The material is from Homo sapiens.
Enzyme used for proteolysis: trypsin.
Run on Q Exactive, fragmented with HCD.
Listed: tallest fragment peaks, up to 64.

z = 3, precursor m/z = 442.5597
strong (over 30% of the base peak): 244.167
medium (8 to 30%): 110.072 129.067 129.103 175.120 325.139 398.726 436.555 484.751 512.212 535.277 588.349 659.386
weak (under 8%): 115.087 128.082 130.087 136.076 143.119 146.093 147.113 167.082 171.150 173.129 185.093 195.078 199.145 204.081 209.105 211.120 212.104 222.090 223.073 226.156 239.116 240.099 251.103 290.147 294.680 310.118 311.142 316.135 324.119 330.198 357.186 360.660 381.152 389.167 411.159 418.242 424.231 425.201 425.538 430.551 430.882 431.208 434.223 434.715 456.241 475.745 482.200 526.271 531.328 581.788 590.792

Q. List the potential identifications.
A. QQTGDHAGIKDR
Certainty: 99%

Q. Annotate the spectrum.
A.
m/z 110.07: immonium H
m/z 129.07: internal AG
m/z 175.12: y1+
m/z 209.11: internal HA
m/z 239.12: b2-H2O+
m/z 240.10: b2-NH3+
m/z 290.15: y2+
m/z 294.68: y5++
m/z 310.12: internal GDH
m/z 325.14: b6-H2O++
m/z 330.20: y6++
m/z 357.19: y10+++
m/z 360.66: b7-H2O++
m/z 381.15: internal GDHA
m/z 389.17: b8-H2O++
m/z 398.73: y7++
m/z 418.24: y3+
m/z 436.56: prec-H2O+++
m/z 456.24: y8++
m/z 475.75: y9-H2O++
m/z 484.75: y9++
m/z 512.21: b5-H2O+
m/z 526.27: y10-H2O++
m/z 531.33: y4+
m/z 535.28: y10++
m/z 588.35: y5+
m/z 590.79: y11-NH3++
m/z 659.39: y6+